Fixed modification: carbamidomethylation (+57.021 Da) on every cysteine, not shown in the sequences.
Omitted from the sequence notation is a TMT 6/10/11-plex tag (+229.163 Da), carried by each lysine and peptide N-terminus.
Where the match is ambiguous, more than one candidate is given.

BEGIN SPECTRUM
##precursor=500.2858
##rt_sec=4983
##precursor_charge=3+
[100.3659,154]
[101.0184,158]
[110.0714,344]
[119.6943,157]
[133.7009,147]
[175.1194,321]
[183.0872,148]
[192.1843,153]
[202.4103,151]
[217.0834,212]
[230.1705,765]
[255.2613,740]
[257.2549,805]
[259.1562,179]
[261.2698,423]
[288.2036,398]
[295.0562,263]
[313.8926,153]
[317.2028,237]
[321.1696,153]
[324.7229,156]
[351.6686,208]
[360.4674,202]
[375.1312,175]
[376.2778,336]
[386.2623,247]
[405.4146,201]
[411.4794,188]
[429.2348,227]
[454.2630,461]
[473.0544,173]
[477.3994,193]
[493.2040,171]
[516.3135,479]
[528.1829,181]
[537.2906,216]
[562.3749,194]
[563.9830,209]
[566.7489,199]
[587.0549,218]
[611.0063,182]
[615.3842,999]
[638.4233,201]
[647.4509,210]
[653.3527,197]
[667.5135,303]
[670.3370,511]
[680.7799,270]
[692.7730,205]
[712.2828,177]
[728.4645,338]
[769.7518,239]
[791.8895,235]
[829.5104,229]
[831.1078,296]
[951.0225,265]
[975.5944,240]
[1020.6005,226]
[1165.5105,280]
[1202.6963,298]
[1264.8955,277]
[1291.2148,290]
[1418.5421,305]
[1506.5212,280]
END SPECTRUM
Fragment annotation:
- y1 +R, 175.12
- y2 +L, 288.20
- y4 +VE, 516.31
- y5 +V, 615.38
- y6 +I, 728.46
- y7 +T, 829.51
- b1 +S, 317.20
- b2 +H, 454.26
- b4 +TD, 670.34
- internal-DTIV, 429.23
- Imm-H, 110.07
- intact tag, 230.17
Match: SHTDTIVVELR (99%)
Modified residues: only the fixed ones
Calculated monoisotopic mass: 1497.8354 Da
Precursor error: +0.1 ppm
Share of listed intensity explained: 30%
Cleavages seen: 8 of 10
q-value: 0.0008
Source protein: Outer dense fiber protein 2 (MGAL_10B014479, A0A8B6FSY5)
Location: 513-523
Species: Mytilus galloprovincialis
Neutral mass: 1497.836 Da

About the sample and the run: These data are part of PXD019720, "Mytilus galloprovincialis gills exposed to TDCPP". The sample was obtained from Mytilus galloprovincialis. Sample details: run type: fraction series; material: gills; mixed conditions: control, solvent control (acetone) and TDCPP 10 µg/L at 7 and 28 days; extract: high pH reversed-phase peptide fraction; fraction: fraction 3. Proteins were subjected to digestion with trypsin. The measurements were made on LTQ Orbitrap Elite.